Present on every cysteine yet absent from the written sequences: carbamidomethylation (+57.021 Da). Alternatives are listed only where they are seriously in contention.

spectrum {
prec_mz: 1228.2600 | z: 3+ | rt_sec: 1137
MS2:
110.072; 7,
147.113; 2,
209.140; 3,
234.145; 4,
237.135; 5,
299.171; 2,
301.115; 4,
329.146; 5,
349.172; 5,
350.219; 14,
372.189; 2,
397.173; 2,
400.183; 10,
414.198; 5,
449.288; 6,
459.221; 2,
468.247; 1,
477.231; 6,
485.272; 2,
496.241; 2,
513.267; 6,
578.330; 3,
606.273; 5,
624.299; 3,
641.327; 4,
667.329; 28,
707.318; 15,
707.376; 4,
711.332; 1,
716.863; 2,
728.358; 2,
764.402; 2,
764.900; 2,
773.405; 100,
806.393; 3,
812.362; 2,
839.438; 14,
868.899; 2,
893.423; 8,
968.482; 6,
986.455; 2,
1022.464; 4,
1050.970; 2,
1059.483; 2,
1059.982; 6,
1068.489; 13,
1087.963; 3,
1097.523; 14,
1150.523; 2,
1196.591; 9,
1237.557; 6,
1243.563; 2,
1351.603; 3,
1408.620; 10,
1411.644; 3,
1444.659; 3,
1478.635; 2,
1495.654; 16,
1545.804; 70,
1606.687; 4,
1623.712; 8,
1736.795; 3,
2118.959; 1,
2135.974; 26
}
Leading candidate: NFYPREAKVQWKVDNALQSGNSQESVTEQDSK, high, 99%
Formula: C158H244N46O56; Calculated mass: 3681.7659 Da; Explained intensity: 36%; Bond coverage: 17 of 31; Observed mass: 3681.758 Da
What each peak is: y1 at 147.113, y2 at 234.145, int NAL at 299.171, int DNA at 301.115, int VDN at 329.146, y3 at 349.172, int VDNA at 400.183, int DNAL at 414.198, y4-H2O at 459.221, y4 at 477.231, y5 at 606.273, y6 at 707.318, y7 at 806.393, y15^2 at 812.362, y16^2 at 868.899, y8 at 893.423, y9 at 1022.464, y20-H2O^2 at 1059.483, y20-NH3^2 at 1059.982, y20^2 at 1068.489, y10 at 1150.523, y11 at 1237.557, y12 at 1351.603, y13 at 1408.620, y14-NH3 at 1478.635, y14 at 1495.654, y15-NH3 at 1606.687, y15 at 1623.712, y16 at 1736.795, y20-NH3 at 2118.959, y20 at 2135.974

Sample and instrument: The sample comes from Homo sapiens. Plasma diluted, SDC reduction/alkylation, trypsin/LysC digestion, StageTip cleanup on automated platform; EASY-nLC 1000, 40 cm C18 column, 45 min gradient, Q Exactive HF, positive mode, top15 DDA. Conditions of this sample: material: blood plasma; clinical group: obesity; extract: undepleted plasma digest. These are HCD spectra.